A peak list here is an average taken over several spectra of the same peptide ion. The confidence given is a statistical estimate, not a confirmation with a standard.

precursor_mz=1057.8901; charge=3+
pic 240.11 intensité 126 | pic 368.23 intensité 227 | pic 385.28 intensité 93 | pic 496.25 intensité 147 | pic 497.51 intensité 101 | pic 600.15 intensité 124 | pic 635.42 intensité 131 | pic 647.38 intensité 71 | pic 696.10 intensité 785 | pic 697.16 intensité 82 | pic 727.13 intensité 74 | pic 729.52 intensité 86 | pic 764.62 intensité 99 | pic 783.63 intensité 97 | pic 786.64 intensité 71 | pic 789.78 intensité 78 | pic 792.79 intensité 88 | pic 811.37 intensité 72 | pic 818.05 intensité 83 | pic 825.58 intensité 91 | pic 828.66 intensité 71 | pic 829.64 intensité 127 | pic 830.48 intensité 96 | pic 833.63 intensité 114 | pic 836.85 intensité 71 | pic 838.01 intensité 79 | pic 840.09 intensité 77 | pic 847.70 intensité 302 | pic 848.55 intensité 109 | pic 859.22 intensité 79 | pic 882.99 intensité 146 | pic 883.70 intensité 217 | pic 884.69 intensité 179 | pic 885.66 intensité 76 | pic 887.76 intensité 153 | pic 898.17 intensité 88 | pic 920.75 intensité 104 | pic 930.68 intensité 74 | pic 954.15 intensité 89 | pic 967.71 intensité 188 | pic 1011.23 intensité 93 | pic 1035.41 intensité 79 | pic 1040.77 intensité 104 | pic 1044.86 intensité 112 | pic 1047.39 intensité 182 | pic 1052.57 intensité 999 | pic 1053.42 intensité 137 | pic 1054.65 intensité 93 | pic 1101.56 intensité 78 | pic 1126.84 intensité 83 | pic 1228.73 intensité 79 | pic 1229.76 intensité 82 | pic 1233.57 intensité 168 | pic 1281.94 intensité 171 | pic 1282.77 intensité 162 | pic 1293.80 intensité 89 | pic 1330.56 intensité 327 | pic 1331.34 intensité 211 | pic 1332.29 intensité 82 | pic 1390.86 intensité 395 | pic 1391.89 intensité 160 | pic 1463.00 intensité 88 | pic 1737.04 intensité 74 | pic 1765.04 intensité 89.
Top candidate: QQQQPPPPRPPPPHQAPPAASPAAPGAATVGR (probable, 90%)
Molecular formula: C140H219N45O40
Share of listed intensity explained: 36%
Residues the ladder does not order: P6-A16, P18-S21, P22-P25, G26-R32
Assigned peaks: 240.11 b2-NH3 | 368.23 b3-NH3 | 385.28 b3 | 496.25 b4-NH3 | 647.38 y15 2+ | 696.10 y16 2+ | 786.64 y18-H2O 2+ | 847.70 b25 3+ | 967.71 y11 | 1233.57 b11-H2O or y26 2+ | 1281.94 y27 2+ | 1293.80 y15 | 1330.56 y28 2+ | 1390.86 y16 | 1391.89 y16 iso1

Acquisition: The sample was sourced from Zea mays. Fragmentation technique: HCD. Fragment masses are of low resolution, good to about 0.5 m/z.